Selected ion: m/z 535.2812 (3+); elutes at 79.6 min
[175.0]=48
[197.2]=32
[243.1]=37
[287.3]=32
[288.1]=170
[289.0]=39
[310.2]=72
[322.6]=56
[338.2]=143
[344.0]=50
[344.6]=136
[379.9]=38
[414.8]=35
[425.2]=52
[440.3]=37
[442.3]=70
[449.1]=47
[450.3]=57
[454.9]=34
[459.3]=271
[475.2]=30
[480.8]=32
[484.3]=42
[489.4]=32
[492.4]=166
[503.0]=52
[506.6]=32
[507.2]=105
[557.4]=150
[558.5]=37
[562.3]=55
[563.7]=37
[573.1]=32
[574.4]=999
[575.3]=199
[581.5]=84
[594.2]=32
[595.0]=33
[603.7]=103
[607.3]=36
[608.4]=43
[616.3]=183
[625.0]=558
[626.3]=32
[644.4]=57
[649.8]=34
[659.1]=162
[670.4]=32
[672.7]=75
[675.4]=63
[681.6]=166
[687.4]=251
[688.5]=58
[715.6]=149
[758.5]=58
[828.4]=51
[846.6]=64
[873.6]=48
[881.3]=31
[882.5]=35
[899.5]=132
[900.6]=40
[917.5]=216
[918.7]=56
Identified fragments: {"a6": 616.3, "y2 or b3": 288.1, "b9-H2O 2+": 492.4, "y11 2+ or b12 2+": 659.1, "y12 2+ or b13 2+": 715.6, "y9-H2O 2+": 507.2, "b6": 644.4, "y8 2+": 480.8}
Leading candidate: SSLERADELDLSLR - confident, 99%
Elemental formula: C66H114N20O26
Bond coverage: 1 of 13
Source protein: C2H2-type domain-containing protein (LOC123100402, A0A3B6JNB6)
Protein positions: 112-125

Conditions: The study covers Triticum aestivum and [Pennisetum] glaucum subsp. monodii. Comparative physiological and proteomic study of drought stress responses in drought-tolerant and susceptible genotypes of pearl millet (843-22B, ICTP8203) and wheat (White Fife, TRI 5630). Roots, leaves and seeds were collected from well-watered control and drought-stressed plants with four biological replicates per condition to define stay-green and senescence proteome signatures. Sample conditions: extract: total protein, SDS-PAGE pre-fractionated, in-gel tryptic digest. Cleavage enzyme: trypsin. MS/MS on LTQ Orbitrap Elite, fragmentation by CID. Expect fragment mass errors of up to 0.5 m/z.